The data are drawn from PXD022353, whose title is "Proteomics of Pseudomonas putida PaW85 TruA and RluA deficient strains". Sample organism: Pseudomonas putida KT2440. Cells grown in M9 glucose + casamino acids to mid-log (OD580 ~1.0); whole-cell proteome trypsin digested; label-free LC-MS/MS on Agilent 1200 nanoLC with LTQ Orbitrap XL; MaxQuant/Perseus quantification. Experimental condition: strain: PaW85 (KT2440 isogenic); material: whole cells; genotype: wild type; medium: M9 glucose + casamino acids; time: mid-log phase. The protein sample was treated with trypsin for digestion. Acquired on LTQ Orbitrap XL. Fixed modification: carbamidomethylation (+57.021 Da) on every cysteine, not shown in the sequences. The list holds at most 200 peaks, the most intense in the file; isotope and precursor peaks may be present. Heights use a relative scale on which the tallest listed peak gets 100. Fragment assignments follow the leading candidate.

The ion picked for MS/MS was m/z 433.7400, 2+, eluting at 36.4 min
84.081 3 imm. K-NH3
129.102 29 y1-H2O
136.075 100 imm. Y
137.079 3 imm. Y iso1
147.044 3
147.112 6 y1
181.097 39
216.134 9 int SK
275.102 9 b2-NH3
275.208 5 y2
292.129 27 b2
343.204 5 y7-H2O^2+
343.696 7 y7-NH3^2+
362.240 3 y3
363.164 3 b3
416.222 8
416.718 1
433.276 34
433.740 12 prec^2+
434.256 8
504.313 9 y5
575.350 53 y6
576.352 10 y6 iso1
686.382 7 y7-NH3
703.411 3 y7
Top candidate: YQAAASKK
Chance of being right: 99%
Mods: none
Chemical formula: C38H63N11O12
Theoretical neutral mass: 865.4658 Da
Matched intensity: 77%
Cleavages seen: 6 of 7
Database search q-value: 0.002
Protein match: Small ribosomal subunit protein uS4 (rpsD, Q88QL2)
Position in protein: 76-83
Protein's organism: Pseudomonas putida
Residues whose order the peaks leave open: none